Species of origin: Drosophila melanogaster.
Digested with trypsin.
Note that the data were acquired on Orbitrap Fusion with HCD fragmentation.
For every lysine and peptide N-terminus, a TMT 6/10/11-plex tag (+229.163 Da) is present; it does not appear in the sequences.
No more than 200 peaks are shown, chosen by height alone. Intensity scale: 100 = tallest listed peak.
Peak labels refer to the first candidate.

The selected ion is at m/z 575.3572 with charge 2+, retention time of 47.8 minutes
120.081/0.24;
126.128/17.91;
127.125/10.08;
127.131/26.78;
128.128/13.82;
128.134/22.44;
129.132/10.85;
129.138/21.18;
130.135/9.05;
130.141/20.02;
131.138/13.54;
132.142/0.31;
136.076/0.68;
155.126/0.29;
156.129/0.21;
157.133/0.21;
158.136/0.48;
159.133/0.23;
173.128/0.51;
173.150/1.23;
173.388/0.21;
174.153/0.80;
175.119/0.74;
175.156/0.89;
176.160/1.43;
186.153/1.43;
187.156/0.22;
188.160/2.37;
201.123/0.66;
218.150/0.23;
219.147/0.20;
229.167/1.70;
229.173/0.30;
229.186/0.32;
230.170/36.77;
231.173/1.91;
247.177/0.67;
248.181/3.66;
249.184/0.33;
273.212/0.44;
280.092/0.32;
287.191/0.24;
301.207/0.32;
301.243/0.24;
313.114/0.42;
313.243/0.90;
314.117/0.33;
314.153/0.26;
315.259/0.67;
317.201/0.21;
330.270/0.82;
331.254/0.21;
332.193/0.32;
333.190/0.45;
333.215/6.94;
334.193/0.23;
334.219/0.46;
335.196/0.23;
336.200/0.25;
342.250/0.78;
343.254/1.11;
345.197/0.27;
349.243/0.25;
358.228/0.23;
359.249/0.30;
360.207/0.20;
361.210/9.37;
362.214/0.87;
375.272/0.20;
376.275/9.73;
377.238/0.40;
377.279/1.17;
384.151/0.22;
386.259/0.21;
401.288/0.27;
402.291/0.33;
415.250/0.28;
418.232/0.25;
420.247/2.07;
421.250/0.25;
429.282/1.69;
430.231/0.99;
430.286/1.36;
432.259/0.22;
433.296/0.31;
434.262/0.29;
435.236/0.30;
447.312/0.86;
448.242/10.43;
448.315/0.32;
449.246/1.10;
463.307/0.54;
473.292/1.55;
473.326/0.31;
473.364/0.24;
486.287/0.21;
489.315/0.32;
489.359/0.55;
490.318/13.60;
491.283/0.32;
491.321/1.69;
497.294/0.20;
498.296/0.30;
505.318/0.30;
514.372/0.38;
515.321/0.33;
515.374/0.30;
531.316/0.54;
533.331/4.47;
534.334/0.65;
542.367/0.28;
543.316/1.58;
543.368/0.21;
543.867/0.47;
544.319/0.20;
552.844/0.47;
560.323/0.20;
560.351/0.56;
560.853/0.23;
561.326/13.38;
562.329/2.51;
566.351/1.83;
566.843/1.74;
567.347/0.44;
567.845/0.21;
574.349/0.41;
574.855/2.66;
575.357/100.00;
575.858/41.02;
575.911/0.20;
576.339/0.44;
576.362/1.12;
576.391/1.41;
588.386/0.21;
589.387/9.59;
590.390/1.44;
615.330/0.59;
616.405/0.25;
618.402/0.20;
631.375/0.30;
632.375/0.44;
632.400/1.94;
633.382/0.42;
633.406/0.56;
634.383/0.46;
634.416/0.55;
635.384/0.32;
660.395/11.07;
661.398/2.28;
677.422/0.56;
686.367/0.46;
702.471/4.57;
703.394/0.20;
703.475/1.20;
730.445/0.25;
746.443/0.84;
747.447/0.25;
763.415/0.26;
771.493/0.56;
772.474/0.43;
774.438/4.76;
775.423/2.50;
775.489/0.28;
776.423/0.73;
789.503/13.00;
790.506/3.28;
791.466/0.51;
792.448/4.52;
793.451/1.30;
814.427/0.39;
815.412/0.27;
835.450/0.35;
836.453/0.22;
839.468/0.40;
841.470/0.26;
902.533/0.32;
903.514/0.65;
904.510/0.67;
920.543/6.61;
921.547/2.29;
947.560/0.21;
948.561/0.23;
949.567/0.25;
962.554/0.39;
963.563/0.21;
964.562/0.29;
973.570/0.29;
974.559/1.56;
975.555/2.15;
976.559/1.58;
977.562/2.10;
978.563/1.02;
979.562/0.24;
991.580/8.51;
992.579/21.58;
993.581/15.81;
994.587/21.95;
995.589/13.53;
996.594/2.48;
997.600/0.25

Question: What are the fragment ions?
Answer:
376.275 y1 +K
447.312 y2 +A
589.387 y4 +AA
702.471 y5 +I
448.242 b2 +M(ox)A
561.326 b3 +I
703.394 b5 +AA
774.438 b6 +A
359.249 y1-NH3
430.231 b2-H2O
543.316 b3-H2O
420.247 a2
533.331 a3
746.443 a6
566.351 precursor-H2O²⁺
566.843 precursor-NH3²⁺
575.357 precursor²⁺
230.170 intact tag
126.128 tag reporter
127.125 tag reporter
127.131 tag reporter
128.128 tag reporter
128.134 tag reporter
129.132 tag reporter
129.138 tag reporter
130.135 tag reporter
130.141 tag reporter
131.138 tag reporter
132.142 tag reporter 13C
231.173 intact tag 13C
377.279 y1 13C
421.250 a2 13C
448.315 y2 13C
449.246 b2 13C
534.334 a3 13C
544.319 b3-H2O 13C
562.329 b3 13C
567.347 precursor-NH3²⁺ 13C
567.845 precursor-NH3²⁺ 13C2
575.858 precursor²⁺ 13C
576.362 precursor²⁺ 13C2
590.390 y4 13C
703.475 y5 13C
747.447 a6 13C

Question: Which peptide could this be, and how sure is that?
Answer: M(ox)AIAAAK
Confidence: confident, 98%
Also possible: nothing close

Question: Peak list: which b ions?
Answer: b2, b3, b5 and b6.